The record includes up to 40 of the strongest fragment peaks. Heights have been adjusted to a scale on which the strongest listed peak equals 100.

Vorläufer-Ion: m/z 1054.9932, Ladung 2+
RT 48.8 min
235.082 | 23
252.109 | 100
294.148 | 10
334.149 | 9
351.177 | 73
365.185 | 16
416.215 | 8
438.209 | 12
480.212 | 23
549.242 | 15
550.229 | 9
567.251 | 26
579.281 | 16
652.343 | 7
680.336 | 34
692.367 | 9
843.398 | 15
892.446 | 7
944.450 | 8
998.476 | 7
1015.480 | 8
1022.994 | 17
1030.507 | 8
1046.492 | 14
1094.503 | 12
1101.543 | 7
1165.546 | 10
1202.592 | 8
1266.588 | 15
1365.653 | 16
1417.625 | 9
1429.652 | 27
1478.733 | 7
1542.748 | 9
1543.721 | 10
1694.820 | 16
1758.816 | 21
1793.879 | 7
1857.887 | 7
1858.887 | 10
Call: NHVSEIYTASDAEIVDAM[Oxidation]K
Certainty: 0.99
Precursor error: -0.6 ppm | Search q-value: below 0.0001 | Residues the ladder does not order: N1-H2, S10-D11, A12-E13, M18-K19
Assigned peaks: 252.109 [b2], 351.177 [b3], 680.336 [b6], 1429.652 [y13], 567.251 [b5], 235.082 [b2-NH3], 480.212 [y4], 1758.816 [y16], 1022.994 [parent-CH4SO²⁺], 1365.653 [y13-CH4SO], 365.185 [y3], 1694.820 [y16-CH4SO], 579.281 [y5], 843.398 [b7], 1266.588 [y12], 549.242 [b5-H2O], 1094.503 [y10], 438.209 [b4], 1165.546 [y11], 1858.887 [y17+i], 294.148 [y2], 692.367 [y6], 1417.625 [b13], 550.229 [b5-NH3], 334.149 [b3-NH3], 1542.748 [y14], 1202.592 [y12-CH4SO], 416.215 [y4-CH4SO], 944.450 [b8], 1015.480 [b9], 1030.507 [y10-CH4SO], 652.343 [a6], 1478.733 [y14-CH4SO], 892.446 [y8], 1793.879 [y17-CH4SO], 1857.887 [y17], 1101.543 [y11-CH4SO]

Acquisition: Organism(s): Paracoccus denitrificans SD1. Conditions of this sample: material: cells. Proteolysis was carried out with trypsin. Data were collected with HCD fragmentation on Orbitrap Exploris 480.